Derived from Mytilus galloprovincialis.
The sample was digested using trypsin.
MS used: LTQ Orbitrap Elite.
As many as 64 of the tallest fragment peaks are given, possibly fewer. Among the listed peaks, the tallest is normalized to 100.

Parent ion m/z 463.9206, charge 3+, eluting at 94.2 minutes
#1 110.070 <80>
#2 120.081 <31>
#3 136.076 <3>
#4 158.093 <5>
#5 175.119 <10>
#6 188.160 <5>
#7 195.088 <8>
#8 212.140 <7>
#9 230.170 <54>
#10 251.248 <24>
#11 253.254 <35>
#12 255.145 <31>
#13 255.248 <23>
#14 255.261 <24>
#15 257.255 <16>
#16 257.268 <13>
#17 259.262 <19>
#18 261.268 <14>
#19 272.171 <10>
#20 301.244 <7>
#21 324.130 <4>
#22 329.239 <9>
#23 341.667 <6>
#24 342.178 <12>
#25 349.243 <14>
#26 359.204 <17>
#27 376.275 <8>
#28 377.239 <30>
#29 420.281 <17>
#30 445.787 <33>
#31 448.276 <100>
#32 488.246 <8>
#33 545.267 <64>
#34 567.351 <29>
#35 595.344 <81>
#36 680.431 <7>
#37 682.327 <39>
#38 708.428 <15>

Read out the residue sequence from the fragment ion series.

From precursor m/z 463.9206 and charge 3+, the neutral mass comes to 1388.740 Da.

The y series goes from the C-terminus, and its starting value is water plus a proton (19.018):
y1 175.119: +156.101 = R
y2 272.171: +97.052 = P
y3 359.204: +87.033 = S
y4 488.246: +129.042 = E
y5 545.267: +57.021 = G
y6 682.327: +137.060 = H
From the last y ion up to MH+: 707.42 = an unassigned stretch

b series | from N-terminus | start H+ (1.007):
b1 377.239: +376.232 = F with the terminal +229.16
b2 448.276: +71.037 = A
b3 595.344: +147.068 = F
b4 708.428: +113.084 = L/I

This spectrum was matched to (tmt)-FAFIHGESPR, which has a computed mass of 1388.740 Da. The ladders do not distinguish L from I.

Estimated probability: 99%
Marked peaks: 110.070 is H immonium | 120.081 is F immonium | 158.093 is y1-NH3 | 175.119 is y1 | 195.088 is internal HG | 230.170 is whole tag | 255.145 is y2-NH3 | 272.171 is y2 | 324.130 is internal HGE | 341.667 is y6 2+ | 342.178 is y3-NH3 | 349.243 is a1 | 359.204 is y3 | 377.239 is b1 | 420.281 is a2 | 448.276 is b2 | 488.246 is y4 | 545.267 is y5 | 567.351 is a3 | 595.344 is b3 | 680.431 is a4 | 682.327 is y6 | 708.428 is b4